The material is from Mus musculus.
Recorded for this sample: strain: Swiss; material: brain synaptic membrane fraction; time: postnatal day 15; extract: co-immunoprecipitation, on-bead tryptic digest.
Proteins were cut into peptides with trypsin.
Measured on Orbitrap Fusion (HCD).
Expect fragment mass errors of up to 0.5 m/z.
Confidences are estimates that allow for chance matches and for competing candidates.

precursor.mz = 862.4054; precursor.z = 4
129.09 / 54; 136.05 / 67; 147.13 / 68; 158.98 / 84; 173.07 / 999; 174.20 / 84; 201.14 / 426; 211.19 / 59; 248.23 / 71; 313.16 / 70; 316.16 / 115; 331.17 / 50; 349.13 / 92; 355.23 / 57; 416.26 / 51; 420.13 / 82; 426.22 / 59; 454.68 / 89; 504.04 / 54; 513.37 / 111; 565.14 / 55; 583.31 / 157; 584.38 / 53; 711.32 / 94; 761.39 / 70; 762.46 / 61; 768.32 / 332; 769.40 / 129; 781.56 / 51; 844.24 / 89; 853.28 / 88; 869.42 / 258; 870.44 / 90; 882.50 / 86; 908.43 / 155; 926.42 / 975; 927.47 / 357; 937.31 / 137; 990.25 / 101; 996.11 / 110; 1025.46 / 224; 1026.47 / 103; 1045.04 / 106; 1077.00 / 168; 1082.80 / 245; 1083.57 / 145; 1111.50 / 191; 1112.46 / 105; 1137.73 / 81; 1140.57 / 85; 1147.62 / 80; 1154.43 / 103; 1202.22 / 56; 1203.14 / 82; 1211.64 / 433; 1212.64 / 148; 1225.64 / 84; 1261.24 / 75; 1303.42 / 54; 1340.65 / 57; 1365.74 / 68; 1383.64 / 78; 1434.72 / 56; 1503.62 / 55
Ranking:
1. SLDGASVSEN(+0.98)HEIYMKDSVSAAEVGTGQYATTK: 85%
PTMs: deamidation on N10; Theoretical neutral mass: 3445.5831 Da; Error: +2.7 ppm; Share of listed intensity explained: 72%; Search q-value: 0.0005; Stretches of unproven order: S1-L2, G4-I13, M15-V19, S20-A21
Annotation:
y1-H2O: 129.09
imm. Y: 136.05
y1: 147.13
a2: 173.07
b2: 201.14
y2: 248.23
b3: 316.16
y3-H2O: 331.17
y3: 349.13
b4-H2O: 355.23
a5: 416.26
y4: 420.13
b5-H2O: 426.22
y10^2: 513.37
y5: 583.31
y5+i: 584.38
y6: 711.32
y7: 768.32
y7+i: 769.40
y8: 869.42
y8+i: 870.44
y9-H2O: 908.43
y9: 926.42
y9+i: 927.47
y10: 1025.46
y10+i: 1026.47
y31^3: 1082.80
b21^2: 1111.50
y11: 1154.43
b23^2: 1211.64
y12: 1225.64
b24^2: 1261.24
b13: 1340.65
y14: 1383.64
b14: 1503.62